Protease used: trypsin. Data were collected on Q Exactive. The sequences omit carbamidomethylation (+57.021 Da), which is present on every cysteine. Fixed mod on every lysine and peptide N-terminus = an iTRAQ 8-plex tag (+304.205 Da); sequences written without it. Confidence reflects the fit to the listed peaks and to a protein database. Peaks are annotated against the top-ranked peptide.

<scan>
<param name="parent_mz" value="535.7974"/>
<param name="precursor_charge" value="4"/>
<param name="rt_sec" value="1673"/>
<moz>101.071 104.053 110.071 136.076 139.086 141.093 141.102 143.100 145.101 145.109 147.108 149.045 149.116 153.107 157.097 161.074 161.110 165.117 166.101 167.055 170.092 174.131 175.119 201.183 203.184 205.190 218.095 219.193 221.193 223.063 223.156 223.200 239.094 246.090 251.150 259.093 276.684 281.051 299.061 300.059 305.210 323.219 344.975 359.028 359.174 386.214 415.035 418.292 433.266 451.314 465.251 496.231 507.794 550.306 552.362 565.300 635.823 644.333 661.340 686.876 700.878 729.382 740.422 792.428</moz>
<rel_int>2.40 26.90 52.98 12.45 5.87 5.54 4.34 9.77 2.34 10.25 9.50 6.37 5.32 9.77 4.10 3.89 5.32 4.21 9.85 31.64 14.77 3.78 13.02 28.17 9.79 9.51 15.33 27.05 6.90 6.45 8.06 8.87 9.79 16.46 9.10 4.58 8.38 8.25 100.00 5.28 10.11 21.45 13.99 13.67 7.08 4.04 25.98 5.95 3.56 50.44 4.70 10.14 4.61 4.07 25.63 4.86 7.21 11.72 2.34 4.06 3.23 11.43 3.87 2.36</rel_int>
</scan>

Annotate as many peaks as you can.
110.071  imm. H
451.314  y1
104.053  imm. M
552.362  y2
644.333  b9 2+
729.382  b11 2+
305.210  intact tag
276.684  y2 2+
635.823  b9-NH3 2+
359.174  int GIGM
565.300  b7 2+
507.794  b6 2+
740.422  y4
700.878  b10 2+

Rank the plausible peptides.
NMLHITDTGIGMTK (secure)

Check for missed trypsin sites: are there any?
No missed sites.

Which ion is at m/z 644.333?
m/z 644.333 = b9 2+; the first 9 residues (NMLHITDTG), charge 2+.

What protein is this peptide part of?
Endoplasmin (Hsp90, D2KQI8), residues 143 to 156.